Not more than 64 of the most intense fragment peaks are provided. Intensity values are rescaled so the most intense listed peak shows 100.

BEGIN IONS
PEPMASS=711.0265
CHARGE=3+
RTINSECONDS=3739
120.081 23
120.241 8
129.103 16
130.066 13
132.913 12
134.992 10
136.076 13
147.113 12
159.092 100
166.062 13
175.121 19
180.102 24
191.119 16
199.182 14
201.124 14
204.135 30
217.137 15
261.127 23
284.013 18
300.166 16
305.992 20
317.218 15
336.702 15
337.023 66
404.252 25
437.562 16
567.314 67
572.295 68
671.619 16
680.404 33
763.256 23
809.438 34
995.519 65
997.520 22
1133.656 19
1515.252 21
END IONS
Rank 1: SDIWAFGVLM(ox)WEIYSLGK
Reliability: 90%
Modifications: oxidation on M10; Molecular formula: C102H147N21O27S; Theoretical neutral mass: 2130.0496 Da; Protein's organism: Homo sapiens; Measured neutral mass: 2130.058 Da
Peaks accounted for:
- immonium F, 120.081
- y1-H2O, 129.103
- immonium Y, 136.076
- y1, 147.113
- immonium W, 159.092
- SL internal, 201.124
- y2, 204.135
- LM(ox) internal, 261.127
- y3, 317.218
- y4, 404.252
- y5, 567.314
- y6, 680.404
- y7, 809.438
- y8, 995.519

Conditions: Material from Homo sapiens was analysed. Protease: trypsin. The spectra were recorded with HCD fragmentation.